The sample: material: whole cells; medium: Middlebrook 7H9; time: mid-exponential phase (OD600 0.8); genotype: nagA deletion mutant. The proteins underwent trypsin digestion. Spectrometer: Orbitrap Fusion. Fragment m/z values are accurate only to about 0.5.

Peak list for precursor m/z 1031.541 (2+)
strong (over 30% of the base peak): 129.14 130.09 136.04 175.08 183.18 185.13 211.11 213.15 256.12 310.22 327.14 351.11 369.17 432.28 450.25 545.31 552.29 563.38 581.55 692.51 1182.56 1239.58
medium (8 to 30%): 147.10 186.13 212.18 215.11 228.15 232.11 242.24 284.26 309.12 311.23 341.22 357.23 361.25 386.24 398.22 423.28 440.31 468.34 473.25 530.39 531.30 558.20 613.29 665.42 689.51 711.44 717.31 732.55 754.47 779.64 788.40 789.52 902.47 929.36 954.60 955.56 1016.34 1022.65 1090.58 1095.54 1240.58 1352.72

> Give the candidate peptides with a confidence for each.
SAPLVLEIGSGTGTSTLEMAK (99%)

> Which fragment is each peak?
1239.58 is y13, 450.25 is b5-H2O, 351.11 is b4-H2O, 369.17 is b4, 1182.56 is y12, 256.12 is b3, 692.51 is y6 or b7-H2O, 563.38 is b6-H2O, 129.14 is y1-H2O, 581.55 is b6, 1352.72 is y14 or b15-H2O, 1240.58 is y13 isotope, 147.10 is y1, 1022.65 is parent-H2O(2+), 341.22 is a4, 468.34 is b5, 440.31 is a5, 228.15 is a3, 1095.54 is y11

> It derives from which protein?
tRNA (guanine-N(7)-)-methyltransferase (trmB, I7G1F8), residues 85 to 105.